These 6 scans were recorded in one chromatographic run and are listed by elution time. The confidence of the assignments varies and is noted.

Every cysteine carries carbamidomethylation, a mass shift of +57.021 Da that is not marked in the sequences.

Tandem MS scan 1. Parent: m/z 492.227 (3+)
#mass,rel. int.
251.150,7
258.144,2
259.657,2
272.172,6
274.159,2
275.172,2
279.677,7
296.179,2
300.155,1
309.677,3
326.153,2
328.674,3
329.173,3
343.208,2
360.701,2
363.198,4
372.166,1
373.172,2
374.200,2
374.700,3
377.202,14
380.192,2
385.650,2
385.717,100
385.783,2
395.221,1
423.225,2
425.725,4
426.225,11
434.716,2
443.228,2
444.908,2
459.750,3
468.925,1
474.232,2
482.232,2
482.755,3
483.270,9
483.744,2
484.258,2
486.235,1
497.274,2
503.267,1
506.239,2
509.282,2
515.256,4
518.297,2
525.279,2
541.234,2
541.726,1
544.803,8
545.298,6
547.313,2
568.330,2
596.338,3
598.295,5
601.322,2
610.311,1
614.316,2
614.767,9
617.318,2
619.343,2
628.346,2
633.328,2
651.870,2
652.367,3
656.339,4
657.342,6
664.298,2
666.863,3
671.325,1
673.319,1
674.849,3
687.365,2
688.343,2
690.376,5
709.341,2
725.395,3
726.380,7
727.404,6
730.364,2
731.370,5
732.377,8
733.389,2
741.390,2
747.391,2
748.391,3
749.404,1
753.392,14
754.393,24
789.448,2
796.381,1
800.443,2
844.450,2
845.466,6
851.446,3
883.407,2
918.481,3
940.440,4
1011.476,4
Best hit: FVGCAGSYDDKQK
Confidence: 0.90
Matched intensity: 7%; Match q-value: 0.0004; Protein match: Iron-sulfur cluster binding protein (MXAN_0286, Q1DFK7); Termini: one end was not made by the enzyme
Fragment ions: 614.767 -> y11²⁺, 1011.476 -> y9, 940.440 -> y8, 883.407 -> y7, 633.328 -> y5, 664.298 -> y12²⁺, 506.239 -> y9²⁺, 258.144 -> y2-NH3, 518.297 -> y4, 275.172 -> y2, 796.381 -> y6

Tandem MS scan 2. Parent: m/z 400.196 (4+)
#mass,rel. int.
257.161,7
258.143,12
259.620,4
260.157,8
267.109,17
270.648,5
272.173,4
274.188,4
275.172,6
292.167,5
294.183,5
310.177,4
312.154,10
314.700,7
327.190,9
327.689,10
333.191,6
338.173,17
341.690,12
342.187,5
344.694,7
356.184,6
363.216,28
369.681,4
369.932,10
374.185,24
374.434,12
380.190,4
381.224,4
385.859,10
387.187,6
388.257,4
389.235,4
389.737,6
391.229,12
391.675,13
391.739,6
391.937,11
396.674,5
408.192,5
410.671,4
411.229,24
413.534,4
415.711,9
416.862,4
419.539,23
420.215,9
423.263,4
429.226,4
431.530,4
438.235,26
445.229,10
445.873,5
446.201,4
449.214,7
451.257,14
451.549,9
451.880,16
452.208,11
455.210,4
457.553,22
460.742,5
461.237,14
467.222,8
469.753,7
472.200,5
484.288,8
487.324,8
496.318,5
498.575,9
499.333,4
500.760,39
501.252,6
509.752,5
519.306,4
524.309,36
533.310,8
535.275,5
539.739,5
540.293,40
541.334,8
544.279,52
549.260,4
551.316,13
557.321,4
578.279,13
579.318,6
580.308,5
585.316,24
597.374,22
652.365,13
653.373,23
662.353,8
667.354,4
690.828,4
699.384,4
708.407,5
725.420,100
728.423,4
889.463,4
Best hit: NINTHEGGSHLSGFK
Confidence: 0.85
Matched intensity: 14%; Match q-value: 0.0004; Protein match: DNA gyrase subunit B (gyrB, O33367); Termini: one end was not made by the enzyme
Fragment ions: 438.235 -> y4, 419.539 -> y12³⁺, 457.553 -> y13³⁺, 578.279 -> y11²⁺, 551.316 -> y5, 385.859 -> y11³⁺, 445.229 -> y9²⁺, 533.310 -> y5-H2O, 344.694 -> y6²⁺, 333.191 -> y3-H2O, 509.752 -> y10²⁺, 294.183 -> y2, 889.463 -> y9

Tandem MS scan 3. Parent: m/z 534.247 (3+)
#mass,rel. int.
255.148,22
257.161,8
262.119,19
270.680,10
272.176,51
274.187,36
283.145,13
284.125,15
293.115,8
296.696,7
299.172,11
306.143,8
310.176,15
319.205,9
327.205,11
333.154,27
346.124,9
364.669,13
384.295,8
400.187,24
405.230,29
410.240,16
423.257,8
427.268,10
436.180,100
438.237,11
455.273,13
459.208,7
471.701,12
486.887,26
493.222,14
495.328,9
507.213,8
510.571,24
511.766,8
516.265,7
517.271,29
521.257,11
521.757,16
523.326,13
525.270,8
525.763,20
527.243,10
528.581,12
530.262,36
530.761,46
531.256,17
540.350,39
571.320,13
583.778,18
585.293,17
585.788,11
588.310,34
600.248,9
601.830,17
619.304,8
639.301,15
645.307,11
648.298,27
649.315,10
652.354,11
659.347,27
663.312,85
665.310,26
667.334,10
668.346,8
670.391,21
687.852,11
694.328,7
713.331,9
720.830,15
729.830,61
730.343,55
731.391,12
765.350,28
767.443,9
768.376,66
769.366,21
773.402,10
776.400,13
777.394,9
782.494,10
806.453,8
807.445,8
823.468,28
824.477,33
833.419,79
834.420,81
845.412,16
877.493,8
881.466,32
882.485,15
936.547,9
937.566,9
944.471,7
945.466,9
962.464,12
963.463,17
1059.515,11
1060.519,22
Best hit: AAYELAVDAAAENVR with a calcium ion in place of two protons (+37.947 Da) (unlocalised)
Confidence: 0.90
Protein match: adenosine deaminase (add, Q1DC52)
Fragment ions: 729.830 -> y13²⁺, 274.187 -> y2, 530.262 -> b5-H2O, 588.310 -> y5, 517.271 -> y4, 765.350 -> y14²⁺, 659.347 -> y6, 648.298 -> y12²⁺, 486.887 -> y13³⁺, 510.571 -> y14³⁺, 583.778 -> y11²⁺, 720.830 -> y13-H2O²⁺, 619.304 -> b6, 257.161 -> y2-NH3, 306.143 -> b3

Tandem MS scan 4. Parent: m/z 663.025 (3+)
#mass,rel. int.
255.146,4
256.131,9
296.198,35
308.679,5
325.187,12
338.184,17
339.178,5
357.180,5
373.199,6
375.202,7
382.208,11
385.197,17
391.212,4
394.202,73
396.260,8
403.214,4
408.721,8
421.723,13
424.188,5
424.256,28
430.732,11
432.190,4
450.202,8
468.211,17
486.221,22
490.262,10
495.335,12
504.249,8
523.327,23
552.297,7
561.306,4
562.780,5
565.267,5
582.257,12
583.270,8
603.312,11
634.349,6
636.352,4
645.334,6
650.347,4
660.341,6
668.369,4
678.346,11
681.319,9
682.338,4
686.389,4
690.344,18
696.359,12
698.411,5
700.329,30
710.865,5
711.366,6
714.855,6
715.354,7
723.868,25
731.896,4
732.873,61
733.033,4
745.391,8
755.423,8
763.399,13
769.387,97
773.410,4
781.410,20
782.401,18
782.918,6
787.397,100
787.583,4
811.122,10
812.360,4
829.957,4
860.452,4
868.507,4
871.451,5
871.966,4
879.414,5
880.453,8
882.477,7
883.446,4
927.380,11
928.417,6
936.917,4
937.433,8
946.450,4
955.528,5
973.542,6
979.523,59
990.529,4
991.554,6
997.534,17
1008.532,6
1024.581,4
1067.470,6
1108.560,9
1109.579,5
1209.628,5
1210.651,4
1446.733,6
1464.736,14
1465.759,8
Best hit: no peptide assigned

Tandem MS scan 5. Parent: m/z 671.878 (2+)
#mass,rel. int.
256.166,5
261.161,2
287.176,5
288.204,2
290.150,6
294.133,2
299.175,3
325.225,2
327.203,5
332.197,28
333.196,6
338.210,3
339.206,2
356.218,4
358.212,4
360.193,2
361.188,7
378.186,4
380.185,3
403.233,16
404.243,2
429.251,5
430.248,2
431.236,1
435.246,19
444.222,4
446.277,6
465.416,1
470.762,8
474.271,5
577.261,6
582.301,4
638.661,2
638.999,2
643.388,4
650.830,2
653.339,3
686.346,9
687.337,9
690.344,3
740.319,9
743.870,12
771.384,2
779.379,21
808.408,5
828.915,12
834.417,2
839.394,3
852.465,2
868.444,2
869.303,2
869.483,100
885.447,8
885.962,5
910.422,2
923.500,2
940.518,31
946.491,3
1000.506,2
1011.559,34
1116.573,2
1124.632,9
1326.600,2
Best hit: AFLAAPENLQLR
Confidence: 0.99
Matched intensity: 57%; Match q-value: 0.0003; Protein match: ABC-three component systems C-terminal domain-containing protein (MXAN_1904, Q1DB24); Termini: one end was not made by the enzyme
Fragment ions: 869.483 -> y7, 1011.559 -> y9, 940.518 -> y8, 332.197 -> b3, 435.246 -> y7²⁺, 403.233 -> b4, 1124.632 -> y10, 470.762 -> y8²⁺, 446.277 -> a5, 256.166 -> int(LAA), 474.271 -> b5, 643.388 -> y5, 288.204 -> y2, 261.161 -> int(FL), 852.465 -> y7-NH3, 923.500 -> y8-NH3

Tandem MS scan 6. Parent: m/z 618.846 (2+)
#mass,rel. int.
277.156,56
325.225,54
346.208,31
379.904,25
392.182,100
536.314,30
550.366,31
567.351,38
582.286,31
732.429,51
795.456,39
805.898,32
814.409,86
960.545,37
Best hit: YIDLPVKLEF
Confidence: 0.85
Matched intensity: 57%; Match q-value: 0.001; Protein match: Hypoxanthine phosphoribosyltransferase (hpt, Q1D299); Termini: one end was not made by the enzyme
Fragment ions: 392.182 -> b3, 277.156 -> b2, 325.225 -> int(PVK), 732.429 -> y6, 567.351 -> int(PVKLE), 960.545 -> y8, 536.314 -> y4

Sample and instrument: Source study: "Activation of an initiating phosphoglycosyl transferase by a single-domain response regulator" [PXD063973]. The sample under study is from Myxococcus xanthus DK 1622. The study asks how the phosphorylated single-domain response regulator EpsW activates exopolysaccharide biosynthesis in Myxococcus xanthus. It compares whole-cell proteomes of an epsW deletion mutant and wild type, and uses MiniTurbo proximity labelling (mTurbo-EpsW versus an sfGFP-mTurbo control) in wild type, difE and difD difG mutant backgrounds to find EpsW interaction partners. The sample: strain: DK1622 background; material: cells. The protease here was trypsin. The peptide ions were fragmented by HCD; the mass spectrometer was Orbitrap Exploris 480.